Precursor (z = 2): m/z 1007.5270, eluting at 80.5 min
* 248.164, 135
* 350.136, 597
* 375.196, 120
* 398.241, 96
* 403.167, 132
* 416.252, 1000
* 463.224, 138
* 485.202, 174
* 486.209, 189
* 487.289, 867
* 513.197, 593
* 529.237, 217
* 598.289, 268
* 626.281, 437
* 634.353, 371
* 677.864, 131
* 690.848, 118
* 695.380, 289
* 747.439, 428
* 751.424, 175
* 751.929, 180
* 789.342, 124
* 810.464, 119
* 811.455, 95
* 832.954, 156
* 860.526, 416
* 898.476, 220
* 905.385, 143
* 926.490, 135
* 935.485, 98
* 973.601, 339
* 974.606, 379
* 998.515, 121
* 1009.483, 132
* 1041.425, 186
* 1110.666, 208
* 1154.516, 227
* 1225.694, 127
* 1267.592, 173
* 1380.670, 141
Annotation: 248.164 is y2 | 416.252 is y4 | 487.289 is y5 | 634.353 is y6 | 747.439 is y7 | 860.526 is y8 | 973.601 is y9 | 1110.666 is y10 | 1225.694 is y11 | 751.424 is y13^2+ | 832.954 is y14^2+ | 350.136 is b3 | 513.197 is b4 | 626.281 is b5 | 789.342 is b6 | 1041.425 is b8 | 1154.516 is b9 | 1267.592 is b10 | 1380.670 is b11 | 690.848 is b11^2+ | 398.241 is y4-H2O | 485.202 is a4 | 598.289 is a5 | 998.515 is precursor-H2O^2+ | 529.237 is int IYDH | 751.929 is y13^2+ 13C | 974.606 is y9 13C
Peptide candidates:
1) YGEYIYDHIILFAPATK (99%)
Modified residues: none; Molecular formula: C98H140N20O26; Monoisotopic mass: 2013.0248 Da; Precursor error: +7.3 ppm; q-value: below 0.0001; Neutral mass: 2013.039 Da

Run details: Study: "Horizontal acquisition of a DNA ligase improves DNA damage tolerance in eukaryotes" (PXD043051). This one is from Adineta vaga. Conditions of this sample: material: whole animal soluble protein extract. Enzyme: trypsin. Acquisition instrument: timsTOF Pro.